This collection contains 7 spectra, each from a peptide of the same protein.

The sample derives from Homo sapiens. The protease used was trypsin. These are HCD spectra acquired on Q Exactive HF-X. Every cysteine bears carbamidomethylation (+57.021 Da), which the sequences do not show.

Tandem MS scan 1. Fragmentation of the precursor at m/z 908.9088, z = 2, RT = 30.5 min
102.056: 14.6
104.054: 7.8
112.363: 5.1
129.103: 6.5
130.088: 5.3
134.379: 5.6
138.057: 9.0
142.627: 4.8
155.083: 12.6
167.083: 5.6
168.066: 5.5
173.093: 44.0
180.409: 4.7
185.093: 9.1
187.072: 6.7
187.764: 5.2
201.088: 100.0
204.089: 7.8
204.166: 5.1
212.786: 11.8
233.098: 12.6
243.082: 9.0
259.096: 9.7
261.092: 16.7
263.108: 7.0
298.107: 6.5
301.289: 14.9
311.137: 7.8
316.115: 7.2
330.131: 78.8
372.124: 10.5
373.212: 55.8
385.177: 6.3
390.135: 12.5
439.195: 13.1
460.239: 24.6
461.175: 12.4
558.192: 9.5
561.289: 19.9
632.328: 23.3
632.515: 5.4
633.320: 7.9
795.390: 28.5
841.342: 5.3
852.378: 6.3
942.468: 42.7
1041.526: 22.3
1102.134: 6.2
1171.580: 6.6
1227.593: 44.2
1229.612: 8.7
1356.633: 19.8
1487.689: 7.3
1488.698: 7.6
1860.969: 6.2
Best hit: AEEMEGEVFYATSPEK (prob. 0.99)
Interpreted peaks:
102.06: Imm-E
104.05: Imm-M
129.10: y1-H2O
130.09: y1-NH3
167.08: internal SP-H2O
173.09: a2
185.09: internal SP
187.07: internal EG
201.09: b2
233.10: internal EM-CO
243.08: internal EM-H2O
259.10: internal EE
261.09: internal EM
298.11: internal EGE-H2O
316.12: internal EGE
330.13: b3
372.12: internal EEM-H2O
373.21: y3
390.14: internal EEM
460.24: y4
461.18: b4
561.29: y5
632.33: y6
795.39: y7
942.47: y8
1041.53: y9
1227.59: y11
1356.63: y12
1487.69: y13
1488.70: y13 isotope

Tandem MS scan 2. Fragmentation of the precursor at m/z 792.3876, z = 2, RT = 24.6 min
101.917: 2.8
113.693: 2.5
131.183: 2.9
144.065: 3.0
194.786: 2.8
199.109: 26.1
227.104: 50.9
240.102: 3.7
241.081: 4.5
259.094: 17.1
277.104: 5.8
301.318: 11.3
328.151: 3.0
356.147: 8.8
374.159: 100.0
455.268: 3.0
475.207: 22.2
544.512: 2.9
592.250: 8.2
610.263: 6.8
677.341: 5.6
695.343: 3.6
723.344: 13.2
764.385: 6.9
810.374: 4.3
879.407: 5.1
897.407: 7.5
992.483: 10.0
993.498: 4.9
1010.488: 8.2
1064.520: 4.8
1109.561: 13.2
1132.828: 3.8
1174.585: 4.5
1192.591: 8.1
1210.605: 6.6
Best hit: EQQSHLSSIVTPEE (prob. 0.99)
Interpreted peaks:
199.11: internal TP
227.10: internal PE
240.10: b2-H2O
241.08: b2-NH3
259.09: y2-H2O
277.10: y2
328.15: internal TPE
356.15: y3-H2O
374.16: y3
475.21: y4
592.25: b5-H2O
610.26: b5
723.34: b6
810.37: b7
879.41: b8-H2O
897.41: b8
992.48: b9-H2O
1010.49: b9
1109.56: b10
1192.59: b11-H2O
1210.61: b11

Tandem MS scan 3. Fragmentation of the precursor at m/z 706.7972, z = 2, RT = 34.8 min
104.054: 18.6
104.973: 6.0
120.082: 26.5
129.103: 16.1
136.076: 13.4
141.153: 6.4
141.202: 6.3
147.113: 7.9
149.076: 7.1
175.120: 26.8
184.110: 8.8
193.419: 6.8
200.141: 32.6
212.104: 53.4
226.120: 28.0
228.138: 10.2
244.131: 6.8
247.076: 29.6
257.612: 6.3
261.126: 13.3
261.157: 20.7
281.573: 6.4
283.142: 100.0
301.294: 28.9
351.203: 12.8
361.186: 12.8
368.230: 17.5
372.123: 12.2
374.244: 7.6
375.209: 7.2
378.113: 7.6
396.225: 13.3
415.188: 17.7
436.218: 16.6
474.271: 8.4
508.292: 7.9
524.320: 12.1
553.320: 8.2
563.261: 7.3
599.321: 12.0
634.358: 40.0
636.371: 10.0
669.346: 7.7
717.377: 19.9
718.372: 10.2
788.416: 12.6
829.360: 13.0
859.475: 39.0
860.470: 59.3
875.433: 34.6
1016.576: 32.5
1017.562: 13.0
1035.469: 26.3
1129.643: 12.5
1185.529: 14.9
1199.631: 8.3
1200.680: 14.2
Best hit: MDMCSAGWLADR (prob. 0.99)
Interpreted peaks:
104.05: Imm-M
175.12: y1
247.08: b2
361.19: y3
378.11: b3
474.27: y4
717.38: y6
788.42: y7
875.43: y8
1035.47: y9

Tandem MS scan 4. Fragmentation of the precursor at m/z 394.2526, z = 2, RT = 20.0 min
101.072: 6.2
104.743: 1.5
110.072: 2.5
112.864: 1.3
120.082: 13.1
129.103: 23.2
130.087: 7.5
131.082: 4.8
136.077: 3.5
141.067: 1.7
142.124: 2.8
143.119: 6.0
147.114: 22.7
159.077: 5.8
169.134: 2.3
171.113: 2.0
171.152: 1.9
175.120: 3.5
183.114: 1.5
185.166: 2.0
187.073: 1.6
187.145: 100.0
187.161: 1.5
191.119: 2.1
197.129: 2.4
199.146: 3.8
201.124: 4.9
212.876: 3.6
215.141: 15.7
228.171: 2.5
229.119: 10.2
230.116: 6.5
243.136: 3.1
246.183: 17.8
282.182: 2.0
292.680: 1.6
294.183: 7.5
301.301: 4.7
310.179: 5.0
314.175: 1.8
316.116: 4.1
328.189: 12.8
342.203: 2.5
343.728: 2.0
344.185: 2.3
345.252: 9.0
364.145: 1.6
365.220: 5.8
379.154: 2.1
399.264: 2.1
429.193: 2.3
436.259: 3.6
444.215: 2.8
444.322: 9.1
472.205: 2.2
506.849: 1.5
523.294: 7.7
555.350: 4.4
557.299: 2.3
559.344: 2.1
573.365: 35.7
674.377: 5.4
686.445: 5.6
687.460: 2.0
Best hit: TLEVVVK (prob. 0.99)
Interpreted peaks:
129.10: y1-H2O
130.09: y1-NH3
147.11: y1
171.15: internal VV-CO
187.15: a2
197.13: b2-H2O
199.15: internal VV
201.12: internal EV-CO
215.14: b2
228.17: y2-H2O
229.12: internal EV
243.14: internal LE
246.18: y2
310.18: internal EVV-H2O
328.19: internal EVV
342.20: internal LEV
343.73: y6 2+
344.19: b3
345.25: y3
444.32: y4
555.35: y5-H2O
573.37: y5
686.45: y6

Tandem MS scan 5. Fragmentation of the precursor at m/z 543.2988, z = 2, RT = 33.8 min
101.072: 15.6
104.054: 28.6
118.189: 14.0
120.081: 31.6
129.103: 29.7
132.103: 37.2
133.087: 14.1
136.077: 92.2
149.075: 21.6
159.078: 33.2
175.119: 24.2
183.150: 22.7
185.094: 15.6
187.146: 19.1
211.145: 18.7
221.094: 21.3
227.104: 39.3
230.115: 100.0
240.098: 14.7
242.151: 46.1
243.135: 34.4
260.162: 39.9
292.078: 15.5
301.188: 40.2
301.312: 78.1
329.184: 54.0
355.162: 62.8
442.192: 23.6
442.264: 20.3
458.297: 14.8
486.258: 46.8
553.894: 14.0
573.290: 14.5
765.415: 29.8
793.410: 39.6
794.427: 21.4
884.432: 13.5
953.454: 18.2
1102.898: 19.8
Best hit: TGAVIASPEQL (prob. 0.99)
Interpreted peaks:
101.07: Imm-Q
132.10: y1
159.08: b2
230.12: b3
242.15: y2-H2O
243.14: y2-NH3
260.16: y2
301.19: a4
329.18: b4
355.16: internal PEQ
442.26: b5
486.26: y4
573.29: y5

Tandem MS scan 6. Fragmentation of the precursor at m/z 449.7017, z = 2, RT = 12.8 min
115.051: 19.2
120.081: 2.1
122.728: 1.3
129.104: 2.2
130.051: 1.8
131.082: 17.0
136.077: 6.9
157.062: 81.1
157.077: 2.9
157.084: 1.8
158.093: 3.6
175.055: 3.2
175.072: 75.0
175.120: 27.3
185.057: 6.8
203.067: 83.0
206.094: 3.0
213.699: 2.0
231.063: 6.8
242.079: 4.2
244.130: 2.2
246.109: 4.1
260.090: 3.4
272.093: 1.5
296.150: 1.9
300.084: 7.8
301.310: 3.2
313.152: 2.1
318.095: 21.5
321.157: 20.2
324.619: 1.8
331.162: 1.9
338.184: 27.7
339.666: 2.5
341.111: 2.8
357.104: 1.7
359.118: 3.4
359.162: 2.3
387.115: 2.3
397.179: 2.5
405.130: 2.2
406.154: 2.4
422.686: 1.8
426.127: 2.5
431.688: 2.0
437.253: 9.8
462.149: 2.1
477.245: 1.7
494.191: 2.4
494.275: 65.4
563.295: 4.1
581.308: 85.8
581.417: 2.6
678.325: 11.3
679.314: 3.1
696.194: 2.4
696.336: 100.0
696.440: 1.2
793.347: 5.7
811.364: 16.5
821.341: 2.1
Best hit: SN(+0.98)DSGVYR (prob. 0.99)
Interpreted peaks:
136.08: Imm-Y
158.09: y1-NH3
175.07: a2
175.12: y1
185.06: b2-H2O
203.07: b2
231.06: internal N(+0.98)D
242.08: internal DSG-H2O
244.13: internal SGV
260.09: internal DSG
300.08: b3-H2O
318.10: b3
321.16: y2-NH3
338.18: y2
339.67: y6-H2O 2+
387.12: b4-H2O
397.18: y7-H2O 2+
405.13: b4
437.25: y3
462.15: b5
477.25: y4-NH3
494.28: y4
563.30: y5-H2O
581.31: y5
678.33: y6-H2O
679.31: y6-NH3
696.34: y6
793.35: y7-H2O
811.36: y7

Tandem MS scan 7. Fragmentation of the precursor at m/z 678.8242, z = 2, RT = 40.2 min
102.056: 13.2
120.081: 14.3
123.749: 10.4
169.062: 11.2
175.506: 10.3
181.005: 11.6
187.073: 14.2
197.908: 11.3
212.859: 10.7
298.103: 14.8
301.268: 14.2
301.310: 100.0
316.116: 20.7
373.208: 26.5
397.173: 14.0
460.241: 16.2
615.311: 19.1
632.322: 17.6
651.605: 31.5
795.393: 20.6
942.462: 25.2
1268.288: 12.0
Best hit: EGEVFYATSPEK (prob. 0.99)
Interpreted peaks:
102.06: a1
120.08: Imm-F
169.06: b2-H2O
187.07: b2
298.10: b3-H2O
316.12: b3
373.21: y3
397.17: b4-H2O
460.24: y4
615.31: y6-NH3
632.32: y6
795.39: y7
942.46: y8

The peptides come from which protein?
Aggrecan core protein (ACAN, P16112).